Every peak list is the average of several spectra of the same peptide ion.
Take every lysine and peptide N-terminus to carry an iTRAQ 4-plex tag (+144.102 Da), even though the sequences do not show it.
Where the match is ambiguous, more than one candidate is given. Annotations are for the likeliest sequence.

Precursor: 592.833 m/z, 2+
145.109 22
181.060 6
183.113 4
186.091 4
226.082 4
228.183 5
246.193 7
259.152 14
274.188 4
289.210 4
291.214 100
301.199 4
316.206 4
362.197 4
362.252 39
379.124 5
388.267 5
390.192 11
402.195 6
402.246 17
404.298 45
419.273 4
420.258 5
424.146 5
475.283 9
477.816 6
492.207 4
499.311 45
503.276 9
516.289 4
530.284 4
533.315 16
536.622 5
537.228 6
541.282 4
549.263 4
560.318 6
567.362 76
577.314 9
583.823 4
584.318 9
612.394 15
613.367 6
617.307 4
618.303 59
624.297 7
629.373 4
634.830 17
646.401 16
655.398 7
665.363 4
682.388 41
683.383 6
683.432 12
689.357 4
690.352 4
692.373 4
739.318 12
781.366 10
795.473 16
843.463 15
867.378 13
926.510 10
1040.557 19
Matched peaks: {"291.214": "y1", "404.298": "y2", "567.362": "y3", "682.388": "y4", "795.473": "y5", "926.510": "y6", "259.152": "b1", "390.192": "b2", "503.276": "b3", "618.303": "b4", "781.366": "b5", "274.188": "y1-NH3", "665.363": "y4-NH3", "362.197": "a2", "475.283": "a3", "583.823": "precursor-H2O^2", "584.318": "precursor-NH3^2", "145.109": "intact tag", "683.383": "y4 isotope"}
Candidate peptides: {"NMIDYLK": 0.99}
Monoisotopic mass: 1183.6515 Da
Intensity explained: 53%
Stretches of unproven order: none

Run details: The sample material stems from Plasmodium falciparum. The data were collected using HCD fragmentation.